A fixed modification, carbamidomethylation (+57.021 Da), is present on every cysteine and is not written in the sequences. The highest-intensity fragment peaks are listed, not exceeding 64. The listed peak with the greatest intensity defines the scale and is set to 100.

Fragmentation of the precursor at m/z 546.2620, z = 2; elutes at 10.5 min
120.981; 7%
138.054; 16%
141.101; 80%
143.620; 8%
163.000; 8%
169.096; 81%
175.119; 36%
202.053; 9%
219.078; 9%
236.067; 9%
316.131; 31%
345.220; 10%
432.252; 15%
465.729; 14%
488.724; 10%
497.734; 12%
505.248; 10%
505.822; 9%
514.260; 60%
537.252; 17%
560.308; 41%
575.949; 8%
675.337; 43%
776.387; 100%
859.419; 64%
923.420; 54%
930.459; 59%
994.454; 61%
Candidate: PAM(ox)TDQSAVR (0.99)
Modifications: oxidation on M3 | Formula: C43H74N14O17S | Calculated monoisotopic mass: 1090.5077 Da | Share of listed intensity explained: 89% | Bond coverage: 8 of 9 | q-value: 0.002 | Observed mass: 1090.509 Da | Residues whose order the peaks leave open: A8-V9
Assignments:
| m/z | ion |
|---|---|
| 141.101 | a2 |
| 169.096 | b2 |
| 175.119 | y1 |
| 219.078 | AM(ox) internal |
| 316.131 | b3 |
| 345.220 | y3 |
| 432.252 | y4 |
| 488.724 | y9-18^2+ |
| 497.734 | y9^2+ |
| 514.260 | precursor-64^2+ |
| 537.252 | precursor-18^2+ |
| 560.308 | y5 |
| 675.337 | y6 |
| 776.387 | y7 |
| 859.419 | y8-64 |
| 923.420 | y8 |
| 930.459 | y9-64 |
| 994.454 | y9 |

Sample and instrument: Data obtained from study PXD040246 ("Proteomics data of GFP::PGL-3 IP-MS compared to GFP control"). Sample source (organism): Caenorhabditis elegans. The sample: material: embryos; treatment: heat stress (26 °C); extract: GFP-Trap immunoprecipitation. The proteins were cleaved with trypsin. Fragmentation by HCD; spectra measured on Orbitrap Exploris 480.